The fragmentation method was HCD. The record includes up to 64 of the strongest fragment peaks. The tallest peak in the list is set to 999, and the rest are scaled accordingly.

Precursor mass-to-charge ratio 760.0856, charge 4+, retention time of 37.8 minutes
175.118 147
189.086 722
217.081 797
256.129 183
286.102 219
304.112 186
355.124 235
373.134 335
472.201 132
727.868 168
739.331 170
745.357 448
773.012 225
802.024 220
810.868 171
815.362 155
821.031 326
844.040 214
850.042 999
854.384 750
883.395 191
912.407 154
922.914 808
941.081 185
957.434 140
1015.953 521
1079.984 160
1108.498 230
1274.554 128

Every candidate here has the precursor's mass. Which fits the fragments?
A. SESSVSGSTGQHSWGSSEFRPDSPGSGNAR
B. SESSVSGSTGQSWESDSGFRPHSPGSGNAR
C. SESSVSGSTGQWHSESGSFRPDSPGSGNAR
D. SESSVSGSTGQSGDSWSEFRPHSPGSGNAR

Candidate C, SESSVSGSTGQWHSESGSFRPDSPGSGNAR. Matched b and y fragment ions: 16 for A, 14 for B, 18 for C and 14 for D.

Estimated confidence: confident
Fragment ions:
850.042  y25+++
922.914  y18++
217.081  b2
854.384  y17++
189.086  a2
1015.953  y19++
745.357  y8
373.134  b4-H2O
821.031  y24+++
1108.498  y21++
773.012  y22+++
802.024  y23+++
286.102  b3-H2O
304.112  b3
941.081  y28+++
810.868  y16++
739.331  y21+++
1079.984  y20++
175.118  y1
957.434  y10
472.201  b5-H2O
1274.554  y25++